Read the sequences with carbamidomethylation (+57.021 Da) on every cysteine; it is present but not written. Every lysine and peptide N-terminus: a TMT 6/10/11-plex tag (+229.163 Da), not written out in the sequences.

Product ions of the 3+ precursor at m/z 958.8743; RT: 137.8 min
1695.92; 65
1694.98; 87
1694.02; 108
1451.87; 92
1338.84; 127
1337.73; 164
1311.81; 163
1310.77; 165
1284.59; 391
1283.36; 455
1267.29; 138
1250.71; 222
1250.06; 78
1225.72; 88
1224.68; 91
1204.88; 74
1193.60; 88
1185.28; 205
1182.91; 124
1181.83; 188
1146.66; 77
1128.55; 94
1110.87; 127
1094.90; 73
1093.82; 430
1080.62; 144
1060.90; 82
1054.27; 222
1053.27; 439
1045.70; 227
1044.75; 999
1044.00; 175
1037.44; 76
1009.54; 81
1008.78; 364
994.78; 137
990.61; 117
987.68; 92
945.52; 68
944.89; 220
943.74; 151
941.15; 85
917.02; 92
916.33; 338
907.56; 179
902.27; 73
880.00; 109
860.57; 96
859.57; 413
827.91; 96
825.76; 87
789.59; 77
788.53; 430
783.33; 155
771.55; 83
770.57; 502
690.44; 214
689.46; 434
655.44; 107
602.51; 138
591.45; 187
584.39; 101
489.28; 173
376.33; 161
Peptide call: IIQAN[Deamidated]GYSFINIEHGQAVSLLK
Certainty: 98%
Modified residues: deamidation on N5
Explained intensity: 71%
Bonds covered: 17 of 21
Protein match: Erbin (ERBIN, Q96RT1)
Organism: Homo sapiens
Order not fixed by the main ion series: I1-Q3, G6-Y7, S8-F9
Explained peaks:
1695.92; 65 <?>
1694.98; 87 <b13 iso1>
1694.02; 108 <b13>
1451.87; 92 <b11>
1338.84; 127 <b10 iso1>
1337.73; 164 <b10>
1311.81; 163 <y10 iso1>
1310.77; 165 <y10>
1284.59; 391 <?>
1283.36; 455 <?>
1267.29; 138 <?>
1250.71; 222 <?>
1250.06; 78 <b21(2+)>
1225.72; 88 <b9 iso1>
1224.68; 91 <b9>
1204.88; 74 <?>
1193.60; 88 <b20(2+)>
1185.28; 205 <?>
1182.91; 124 <y9 iso1>
1181.83; 188 <y9>
1146.66; 77 <?>
1128.55; 94 <b19-NH3(2+) or b19-H2O(2+)>
1110.87; 127 <y18(2+)>
1094.90; 73 <?>
1093.82; 430 <b18(2+)>
1080.62; 144 <?>
1060.90; 82 <?>
1054.27; 222 <?>
1053.27; 439 <y17(2+)>
1045.70; 227 <y8 iso1>
1044.75; 999 <y8>
1044.00; 175 <b17(2+)>
1037.44; 76 <?>
1009.54; 81 <?>
1008.78; 364 <b16(2+)>
994.78; 137 <?>
990.61; 117 <b7>
987.68; 92 <y7>
945.52; 68 <?>
944.89; 220 <b15(2+)>
943.74; 151 <?>
941.15; 85 <?>
917.02; 92 <?>
916.33; 338 <b14(2+)>
907.56; 179 <?>
902.27; 73 <?>
880.00; 109 <?>
860.57; 96 <y6 iso1>
859.57; 413 <y6>
827.91; 96 <?>
825.76; 87 <?>
789.59; 77 <y5 iso1>
788.53; 430 <y5>
783.33; 155 <b12(2+)>
771.55; 83 <?>
770.57; 502 <b5 or y5-H2O>
690.44; 214 <y4 iso1>
689.46; 434 <y4>
655.44; 107 <b4>
602.51; 138 <y3>
591.45; 187 <y9(2+)>
584.39; 101 <b3>
489.28; 173 <y2>
376.33; 161 <y1>

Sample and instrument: Organism(s): Homo sapiens. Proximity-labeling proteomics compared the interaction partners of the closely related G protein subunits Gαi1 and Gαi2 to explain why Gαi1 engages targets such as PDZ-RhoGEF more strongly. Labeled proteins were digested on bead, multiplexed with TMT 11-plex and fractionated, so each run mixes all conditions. Proteins were subjected to digestion with trypsin. Measured on Orbitrap Fusion (CID). Expect fragment mass errors of up to 0.5 m/z.